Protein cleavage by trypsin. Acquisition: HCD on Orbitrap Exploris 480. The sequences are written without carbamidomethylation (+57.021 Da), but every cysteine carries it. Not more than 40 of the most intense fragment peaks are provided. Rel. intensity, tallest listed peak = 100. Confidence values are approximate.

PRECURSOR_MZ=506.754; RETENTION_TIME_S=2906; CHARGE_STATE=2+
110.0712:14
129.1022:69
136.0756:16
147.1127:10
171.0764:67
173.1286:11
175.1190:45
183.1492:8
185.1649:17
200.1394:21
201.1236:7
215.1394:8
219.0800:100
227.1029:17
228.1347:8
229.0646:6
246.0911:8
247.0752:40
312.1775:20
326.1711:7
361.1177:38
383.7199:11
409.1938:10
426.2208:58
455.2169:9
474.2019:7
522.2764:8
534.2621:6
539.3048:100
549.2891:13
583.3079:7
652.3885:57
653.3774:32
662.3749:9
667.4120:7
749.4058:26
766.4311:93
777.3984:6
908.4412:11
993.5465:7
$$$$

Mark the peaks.
175.1190 -> y1 +R, 312.1775 -> y2 +H, 426.2208 -> y3 +N, 539.3048 -> y4 +L, 652.3885 -> y5 +L, 766.4311 -> y6 +N, 383.7199 -> y6(2+), 247.0752 -> b2 +DM, 361.1177 -> b3 +N, 474.2019 -> b4 +L, 409.1938 -> y3-17, 522.2764 -> y4-17, 749.4058 -> y6-17, 229.0646 -> b2-18, 219.0800 -> a2, 200.1394 -> int NL-28, 228.1347 -> int NL, 246.0911 -> int MN, 110.0712 -> immonium H

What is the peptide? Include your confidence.
DMNLLNHR, 99%